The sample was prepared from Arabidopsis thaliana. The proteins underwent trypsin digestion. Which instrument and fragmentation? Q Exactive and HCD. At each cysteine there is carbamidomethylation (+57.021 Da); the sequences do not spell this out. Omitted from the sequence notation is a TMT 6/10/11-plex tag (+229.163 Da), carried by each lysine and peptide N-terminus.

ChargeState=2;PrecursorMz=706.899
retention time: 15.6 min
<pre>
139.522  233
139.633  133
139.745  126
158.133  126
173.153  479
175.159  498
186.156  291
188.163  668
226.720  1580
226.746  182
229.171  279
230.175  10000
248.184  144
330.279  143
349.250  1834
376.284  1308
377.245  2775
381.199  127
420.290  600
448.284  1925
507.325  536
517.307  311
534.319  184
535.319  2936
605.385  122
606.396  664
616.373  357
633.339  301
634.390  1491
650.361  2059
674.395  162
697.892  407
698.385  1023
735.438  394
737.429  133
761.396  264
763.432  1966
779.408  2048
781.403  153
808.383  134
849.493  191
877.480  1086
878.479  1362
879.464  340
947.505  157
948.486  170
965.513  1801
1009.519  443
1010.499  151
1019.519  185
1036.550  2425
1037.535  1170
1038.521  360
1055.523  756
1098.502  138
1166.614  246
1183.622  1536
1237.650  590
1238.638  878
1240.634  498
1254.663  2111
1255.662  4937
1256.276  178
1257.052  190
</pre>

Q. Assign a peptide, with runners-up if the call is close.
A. FASVENCK
Conf.: 0.99
Alternative assignments: none

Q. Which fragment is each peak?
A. tag ion at 230.175; a1 at 349.250; y1 at 376.284; b1 at 377.245; y4-H2O++ at 381.199; a2 at 420.290; b2 at 448.284; a3 at 507.325; b3-H2O at 517.307; b3 at 535.319; a4 at 606.396; b4-H2O at 616.373; y3-NH3 at 633.339; b4 at 634.390; y3 at 650.361; precursor-H2O++ at 697.892; precursor-NH3++ at 698.385; a5 at 735.438; y4-H2O at 761.396; b5 at 763.432; y4 at 779.408; a6 at 849.493; b6 at 877.480; y5 at 878.479; y6-H2O at 947.505; y6-NH3 at 948.486; y6 at 965.513; y7 at 1036.550